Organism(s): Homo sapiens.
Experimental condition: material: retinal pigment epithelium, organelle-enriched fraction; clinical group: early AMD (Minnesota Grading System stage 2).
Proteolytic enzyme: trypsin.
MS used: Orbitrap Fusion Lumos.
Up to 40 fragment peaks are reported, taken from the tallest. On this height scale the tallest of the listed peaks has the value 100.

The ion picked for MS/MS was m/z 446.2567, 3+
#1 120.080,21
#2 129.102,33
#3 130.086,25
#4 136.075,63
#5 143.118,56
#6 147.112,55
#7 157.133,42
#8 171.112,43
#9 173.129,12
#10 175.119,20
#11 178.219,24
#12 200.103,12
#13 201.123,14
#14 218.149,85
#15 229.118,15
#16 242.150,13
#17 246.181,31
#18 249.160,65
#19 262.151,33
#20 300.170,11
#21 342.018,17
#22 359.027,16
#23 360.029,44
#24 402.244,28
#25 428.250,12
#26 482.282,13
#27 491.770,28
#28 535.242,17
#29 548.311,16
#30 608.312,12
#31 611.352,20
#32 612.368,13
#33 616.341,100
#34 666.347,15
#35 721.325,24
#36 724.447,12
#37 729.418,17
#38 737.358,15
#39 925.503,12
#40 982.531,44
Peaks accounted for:
129.102 y1-H2O
130.086 y1-NH3
143.118 a2
147.112 y1
171.112 b2
242.150 b3
246.181 y2
491.770 y9^2
548.311 y10^2
611.352 y5
925.503 y8
982.531 y9
Best candidate: VAALGSNLHVEVK (firm)
Modified residues: none; Molecular formula: C59H101N17O18; Precursor error: -2.1 ppm; Bonds covered: 7 of 12; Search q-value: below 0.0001; Protein match: Butyrophilin subfamily 3 member A2 (BTN3A2, P78410); Taxon: Homo sapiens